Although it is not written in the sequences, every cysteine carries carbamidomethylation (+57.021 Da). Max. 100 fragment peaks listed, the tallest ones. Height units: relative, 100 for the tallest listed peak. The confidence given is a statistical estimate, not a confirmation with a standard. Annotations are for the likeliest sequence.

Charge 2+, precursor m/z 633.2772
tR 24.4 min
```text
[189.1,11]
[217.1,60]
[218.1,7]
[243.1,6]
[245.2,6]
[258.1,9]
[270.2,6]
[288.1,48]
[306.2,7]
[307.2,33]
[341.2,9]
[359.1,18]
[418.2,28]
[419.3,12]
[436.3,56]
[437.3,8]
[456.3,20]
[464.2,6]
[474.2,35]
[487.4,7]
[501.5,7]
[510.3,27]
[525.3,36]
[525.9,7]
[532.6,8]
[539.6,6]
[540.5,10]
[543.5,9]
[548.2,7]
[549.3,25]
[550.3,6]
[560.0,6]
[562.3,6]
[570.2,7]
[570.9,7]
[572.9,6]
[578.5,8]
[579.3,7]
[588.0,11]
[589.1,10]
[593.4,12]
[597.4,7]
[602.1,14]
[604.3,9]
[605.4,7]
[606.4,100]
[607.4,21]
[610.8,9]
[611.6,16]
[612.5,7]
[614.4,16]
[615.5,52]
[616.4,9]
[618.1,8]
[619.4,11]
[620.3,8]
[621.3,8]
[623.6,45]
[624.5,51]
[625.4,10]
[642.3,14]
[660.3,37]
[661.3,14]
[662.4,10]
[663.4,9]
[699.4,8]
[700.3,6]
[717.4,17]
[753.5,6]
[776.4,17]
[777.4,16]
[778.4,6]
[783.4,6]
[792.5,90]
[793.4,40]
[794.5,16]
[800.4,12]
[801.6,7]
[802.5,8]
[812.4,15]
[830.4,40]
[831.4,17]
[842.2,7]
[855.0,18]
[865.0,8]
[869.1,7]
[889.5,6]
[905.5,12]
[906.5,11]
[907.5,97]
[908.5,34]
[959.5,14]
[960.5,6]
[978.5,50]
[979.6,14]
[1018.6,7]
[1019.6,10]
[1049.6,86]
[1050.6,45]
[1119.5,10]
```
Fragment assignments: 307.2: y2 +CK; 436.3: y3 +E; 549.3: y4 +I; 606.4: y5 +G; 792.5: y6 +W; 907.5: y7 +D; 978.5: y8 +A; 1049.6: y9 +A; 525.3: y9 2+; 217.1: b2 +SE; 288.1: b3 +A; 359.1: b4 +A; 474.2: b5 +D; 660.3: b6 +W; 717.4: b7 +G; 830.4: b8 +I; 959.5: b9 +E; 1119.5: b10 +C; 418.2: y3-H2O; 889.5: y7-H2O; 270.2: b3-H2O; 341.2: b4-H2O; 456.3: b5-H2O; 642.3: b6-H2O; 699.4: b7-H2O; 812.4: b8-H2O; 189.1: a2; 802.5: a8; 624.5: precursor-H2O 2+; 437.3: y3 isotope; 550.3: y4 isotope; 607.4: y5 isotope; 661.3: b6 isotope; 793.4: y6 isotope; 831.4: b8 isotope; 908.5: y7 isotope; 979.6: y8 isotope; 1050.6: y9 isotope
Plausible peptides:
#1 SEAADWGIECK - 99%
Modifications: only the fixed ones; Elemental formula: C53H80N14O20S; Intensity explained: 65%; Protein: Stomatin-like protein, putative (Tb05.29K2.700, Q57VW1); Position in protein: 305-315; Species: Trypanosoma brucei; Order taken from the database: S1-E2

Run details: The biological source of the sample is Trypanosoma brucei brucei TREU927. Experimental condition: strain: TREU927; material: affinity-purified mitoribosomal small subunit assembly intermediate. The peptides come from proteins digested with trypsin. Mass spectrometer used: LTQ Orbitrap Elite. The fragment scans are low resolution (about ±0.5 m/z).